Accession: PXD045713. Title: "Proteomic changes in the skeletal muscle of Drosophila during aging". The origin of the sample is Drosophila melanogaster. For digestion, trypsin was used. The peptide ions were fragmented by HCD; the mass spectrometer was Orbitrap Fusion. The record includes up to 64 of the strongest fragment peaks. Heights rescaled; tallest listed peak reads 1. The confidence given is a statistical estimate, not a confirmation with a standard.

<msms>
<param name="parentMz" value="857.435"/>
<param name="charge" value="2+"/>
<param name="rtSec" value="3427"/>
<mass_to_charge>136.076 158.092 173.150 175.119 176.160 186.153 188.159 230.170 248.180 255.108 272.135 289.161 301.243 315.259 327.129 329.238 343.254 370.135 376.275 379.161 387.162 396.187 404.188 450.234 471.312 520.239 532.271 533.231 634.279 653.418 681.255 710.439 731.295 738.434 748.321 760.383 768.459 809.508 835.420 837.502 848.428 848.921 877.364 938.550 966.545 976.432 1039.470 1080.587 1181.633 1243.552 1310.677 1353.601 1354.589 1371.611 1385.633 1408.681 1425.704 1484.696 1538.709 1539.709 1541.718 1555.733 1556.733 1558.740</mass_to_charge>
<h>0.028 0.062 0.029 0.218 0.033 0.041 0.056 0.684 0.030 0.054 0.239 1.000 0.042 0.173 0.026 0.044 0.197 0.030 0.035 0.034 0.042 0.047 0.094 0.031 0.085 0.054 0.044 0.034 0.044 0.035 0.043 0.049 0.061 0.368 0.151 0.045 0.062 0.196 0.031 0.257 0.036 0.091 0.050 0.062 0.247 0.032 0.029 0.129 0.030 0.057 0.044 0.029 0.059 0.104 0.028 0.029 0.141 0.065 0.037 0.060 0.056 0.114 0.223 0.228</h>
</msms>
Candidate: [+229.1629]-VHEMLDIDEVER (90%)
Theoretical neutral mass: 1712.8606 Da
Bond coverage: 4 of 11
Precursor neutral mass: 1712.855 Da
Fragment ions: y1-NH3 = 158.092, y1 = 175.119, cleaved tag = 230.170, a1 = 301.243, b1 = 329.238, y4 = 532.271, y6 = 760.383, prec-H2O++ = 848.428, prec-NH3++ = 848.921, y11 = 1385.633